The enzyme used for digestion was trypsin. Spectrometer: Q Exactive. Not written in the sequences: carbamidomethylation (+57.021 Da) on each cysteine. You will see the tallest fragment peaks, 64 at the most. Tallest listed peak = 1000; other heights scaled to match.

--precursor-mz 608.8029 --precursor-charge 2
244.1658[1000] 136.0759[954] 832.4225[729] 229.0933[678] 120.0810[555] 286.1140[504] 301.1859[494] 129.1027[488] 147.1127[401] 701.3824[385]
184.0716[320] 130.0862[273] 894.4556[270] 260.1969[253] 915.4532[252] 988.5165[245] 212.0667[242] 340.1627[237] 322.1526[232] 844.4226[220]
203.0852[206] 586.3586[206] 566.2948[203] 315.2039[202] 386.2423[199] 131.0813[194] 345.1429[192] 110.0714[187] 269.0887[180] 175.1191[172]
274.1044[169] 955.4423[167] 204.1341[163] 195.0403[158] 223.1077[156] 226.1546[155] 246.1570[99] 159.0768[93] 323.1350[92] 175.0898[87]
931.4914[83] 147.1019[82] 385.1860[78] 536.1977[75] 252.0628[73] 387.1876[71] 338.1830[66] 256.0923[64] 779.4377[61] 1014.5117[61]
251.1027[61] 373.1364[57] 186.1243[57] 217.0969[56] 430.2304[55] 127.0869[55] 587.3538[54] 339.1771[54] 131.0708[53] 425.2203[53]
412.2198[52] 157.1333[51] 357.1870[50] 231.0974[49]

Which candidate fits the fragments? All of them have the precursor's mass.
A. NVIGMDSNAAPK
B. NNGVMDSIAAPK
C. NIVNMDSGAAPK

B. b and y ions matched in the spectrum: 4 for A, 12 for B and 4 for C.

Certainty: almost certain, 99%
Explained peaks: y1 at 147.1127 | y2 at 244.1658 | y3 at 315.2039 | y4 at 386.2423 | y6 at 586.3586 | y7 at 701.3824 | y8 at 832.4225 | y9 at 931.4914 | y10 at 988.5165 | b2 at 229.0933 | b3 at 286.1140 | b4 at 385.1860 | y1-H2O at 129.1027 | y1-NH3 at 130.0862 | y2-H2O at 226.1546 | b2-NH3 at 212.0667 | b3-NH3 at 269.0887 | b10-H2O at 955.4423 | a4 at 357.1870 | int DSIA at 387.1876